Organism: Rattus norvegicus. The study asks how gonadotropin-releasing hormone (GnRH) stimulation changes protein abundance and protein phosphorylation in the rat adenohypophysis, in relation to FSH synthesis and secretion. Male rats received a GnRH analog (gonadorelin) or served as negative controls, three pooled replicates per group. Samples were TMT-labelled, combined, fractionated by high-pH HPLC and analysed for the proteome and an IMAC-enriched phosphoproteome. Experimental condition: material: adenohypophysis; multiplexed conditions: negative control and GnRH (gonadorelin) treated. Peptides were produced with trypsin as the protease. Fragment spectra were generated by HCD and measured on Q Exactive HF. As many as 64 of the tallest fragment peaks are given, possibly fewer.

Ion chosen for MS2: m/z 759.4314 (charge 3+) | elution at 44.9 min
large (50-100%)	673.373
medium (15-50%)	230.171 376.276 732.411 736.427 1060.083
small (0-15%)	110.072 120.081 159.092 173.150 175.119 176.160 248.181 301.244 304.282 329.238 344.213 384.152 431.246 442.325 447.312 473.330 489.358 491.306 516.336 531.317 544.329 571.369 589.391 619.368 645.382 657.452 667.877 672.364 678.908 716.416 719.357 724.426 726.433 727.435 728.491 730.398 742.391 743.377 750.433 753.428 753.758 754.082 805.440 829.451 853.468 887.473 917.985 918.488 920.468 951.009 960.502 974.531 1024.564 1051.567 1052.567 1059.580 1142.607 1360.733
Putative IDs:
1. (tmt)-VLEEELGK(tmt)DWQDK(tmt) (99%)
Mods: a TMT 6/10/11-plex tag on the N-terminus, a TMT 6/10/11-plex tag on K8 and a TMT 6/10/11-plex tag on K13 | Elemental formula: C94[13C]12H169N20[15N]3O31 | Monoisotopic mass: 2275.2668 Da | Precursor mass error: +2.4 ppm | Share of listed intensity explained: 33% | Protein match: Atypical kinase COQ8B, mitochondrial (Coq8b, Q6AY19) | Taxon: Rattus norvegicus | Precursor neutral mass: 2275.272 Da
Annotation: 159.092 -> immonium W, 230.171 -> tag ion, 301.244 -> a1, 329.238 -> b1, 376.276 -> y1, 442.325 -> b2, 491.306 -> y2, 571.369 -> b3, 619.368 -> y3, 667.877 -> y7²⁺, 678.908 -> b8²⁺, 724.426 -> y8²⁺, 736.427 -> b9²⁺, 753.428 -> precursor-H2O³⁺, 753.758 -> precursor-NH3³⁺, 805.440 -> y4, 829.451 -> b5, 853.468 -> y10²⁺, 917.985 -> y11²⁺, 918.488 -> y11²⁺ isotope, 920.468 -> y5, 951.009 -> b12²⁺, 974.531 -> y12²⁺